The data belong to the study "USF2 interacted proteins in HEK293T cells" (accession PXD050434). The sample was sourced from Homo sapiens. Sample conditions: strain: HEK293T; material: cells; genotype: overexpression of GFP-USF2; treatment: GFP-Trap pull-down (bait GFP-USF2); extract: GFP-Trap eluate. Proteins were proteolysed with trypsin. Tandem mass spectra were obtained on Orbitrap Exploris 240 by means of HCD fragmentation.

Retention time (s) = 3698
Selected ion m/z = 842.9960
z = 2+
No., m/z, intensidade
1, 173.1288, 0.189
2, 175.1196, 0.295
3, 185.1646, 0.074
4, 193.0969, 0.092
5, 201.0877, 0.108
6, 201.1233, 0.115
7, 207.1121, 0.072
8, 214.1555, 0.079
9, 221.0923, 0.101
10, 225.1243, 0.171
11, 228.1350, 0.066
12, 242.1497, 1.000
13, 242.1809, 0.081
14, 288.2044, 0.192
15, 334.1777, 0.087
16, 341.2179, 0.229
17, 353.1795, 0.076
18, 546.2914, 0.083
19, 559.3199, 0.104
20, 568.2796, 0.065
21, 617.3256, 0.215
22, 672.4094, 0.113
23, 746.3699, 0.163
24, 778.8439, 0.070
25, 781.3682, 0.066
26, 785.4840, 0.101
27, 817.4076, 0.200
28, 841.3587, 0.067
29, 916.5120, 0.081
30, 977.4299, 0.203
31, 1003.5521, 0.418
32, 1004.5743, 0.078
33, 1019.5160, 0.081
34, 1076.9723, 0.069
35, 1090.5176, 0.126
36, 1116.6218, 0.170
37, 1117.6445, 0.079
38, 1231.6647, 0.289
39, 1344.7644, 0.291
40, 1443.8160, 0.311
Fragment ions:
173.1288: int. IS-CO
175.1196: y1
201.0877: int. AE
201.1233: int. IS
214.1555: a2
225.1243: b2-NH3
228.1350: int. QV
242.1497: b2
288.2044: y2
341.2179: b3
559.3199: y5
672.4094: y6
785.4840: y7
916.5120: y8
1003.5521: y9
1231.6647: y11
1344.7644: y12
1443.8160: y13
Proposed peptides:
1) IQVIDISMILAEAIR (0.90)
PTMs: none; Chemical formula: C75H133N19O22S; Monoisotopic mass: 1683.9593 Da; Precursor mass error: +10.7 ppm; Bonds covered: 10 of 14; Neutral mass: 1683.977 Da; Stretches of unproven order: I1-Q2, D5-I6, A11-A13